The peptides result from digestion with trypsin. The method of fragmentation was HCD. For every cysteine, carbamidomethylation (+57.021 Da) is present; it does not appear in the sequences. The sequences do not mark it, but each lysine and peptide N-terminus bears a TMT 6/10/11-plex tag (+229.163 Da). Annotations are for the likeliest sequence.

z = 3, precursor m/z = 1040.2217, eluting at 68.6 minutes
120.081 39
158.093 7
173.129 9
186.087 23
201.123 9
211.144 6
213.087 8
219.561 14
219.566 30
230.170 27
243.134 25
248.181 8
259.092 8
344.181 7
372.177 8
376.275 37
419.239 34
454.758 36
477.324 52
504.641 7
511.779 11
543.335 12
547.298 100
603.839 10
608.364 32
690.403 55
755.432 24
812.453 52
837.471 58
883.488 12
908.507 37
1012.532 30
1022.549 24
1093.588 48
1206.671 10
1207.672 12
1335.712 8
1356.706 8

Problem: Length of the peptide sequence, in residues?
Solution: It contains 24 residues.

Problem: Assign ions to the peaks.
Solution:
ion	m/z
y1 +K	376.275
y2 +T	477.324
y3 +M	608.364
y4 +F	755.432
y5 +G	812.453
y6 +A	883.488
y7 +E	1012.532
b3 +ELA	543.335
b4 +F	690.403
b5 +F	837.471
b6 +A	908.507
b7 +N	1022.549
b8 +A	1093.588
b9 +L	1206.671
b10 +E	1335.712
internal AN-CO	158.093
internal SI-CO	173.129
internal AN	186.087
internal SI	201.123
internal LE	243.134
internal EE	259.092
internal IET	344.181
internal LEE	372.177
Imm-F	120.081
cleaved tag	230.170
b9 isotope	1207.672

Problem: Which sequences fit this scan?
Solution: ELAFFANALEEVSIETIEAGFMTK 99%